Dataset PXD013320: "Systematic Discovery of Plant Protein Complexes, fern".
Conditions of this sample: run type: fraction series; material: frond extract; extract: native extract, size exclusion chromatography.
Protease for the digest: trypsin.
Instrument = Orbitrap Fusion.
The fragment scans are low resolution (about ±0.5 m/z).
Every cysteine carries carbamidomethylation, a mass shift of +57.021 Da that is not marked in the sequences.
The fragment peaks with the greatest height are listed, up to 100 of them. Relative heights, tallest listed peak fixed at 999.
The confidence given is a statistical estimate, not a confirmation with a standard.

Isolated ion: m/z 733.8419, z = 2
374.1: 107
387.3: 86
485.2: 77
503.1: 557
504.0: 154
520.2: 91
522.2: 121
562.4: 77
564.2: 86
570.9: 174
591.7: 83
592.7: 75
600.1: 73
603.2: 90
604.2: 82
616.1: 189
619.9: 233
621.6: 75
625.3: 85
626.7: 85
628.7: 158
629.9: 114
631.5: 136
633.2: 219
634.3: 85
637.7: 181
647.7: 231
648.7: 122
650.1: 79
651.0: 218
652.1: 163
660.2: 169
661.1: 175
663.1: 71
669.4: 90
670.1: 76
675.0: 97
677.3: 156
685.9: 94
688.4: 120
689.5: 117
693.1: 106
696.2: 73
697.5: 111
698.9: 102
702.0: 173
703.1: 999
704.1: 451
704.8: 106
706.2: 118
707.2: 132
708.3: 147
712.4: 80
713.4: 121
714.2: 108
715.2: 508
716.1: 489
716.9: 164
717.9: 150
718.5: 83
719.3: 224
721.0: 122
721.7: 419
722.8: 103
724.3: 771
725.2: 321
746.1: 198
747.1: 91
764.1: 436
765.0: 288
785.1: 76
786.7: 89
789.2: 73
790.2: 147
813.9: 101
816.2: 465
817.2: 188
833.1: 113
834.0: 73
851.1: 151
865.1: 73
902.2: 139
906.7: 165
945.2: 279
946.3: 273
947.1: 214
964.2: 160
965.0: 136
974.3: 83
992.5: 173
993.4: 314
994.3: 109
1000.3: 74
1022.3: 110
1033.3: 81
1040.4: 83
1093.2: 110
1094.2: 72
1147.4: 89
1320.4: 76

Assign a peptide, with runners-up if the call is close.
1) GDFDSEISIEQAR	firm

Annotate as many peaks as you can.
y3 (374.1); y4-H2O (485.2); y4 (503.1); y5 (616.1); y11 2+ (647.7); b6 (651.0); y12-H2O 2+ (696.2); y6 (703.1); y6 iso1 (704.1); b7-H2O (746.1); b7-H2O iso1 (747.1); b7 (764.1); y7 (816.2); y7 iso1 (817.2); b8 (851.1); y8 (945.2); b9 (964.2); b10 (1093.2); b10 iso1 (1094.2); y10 (1147.4)

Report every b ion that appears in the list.
b6, b7, b8, b9 and b10.

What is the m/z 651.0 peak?
m/z: 651.0 | Ion: b6 | Description: the first 6 residues (GDFDSE), charge 1+

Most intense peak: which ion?
For m/z 703.1, the assignment is y6: the last 6 residues (SIEQAR), charge 1+.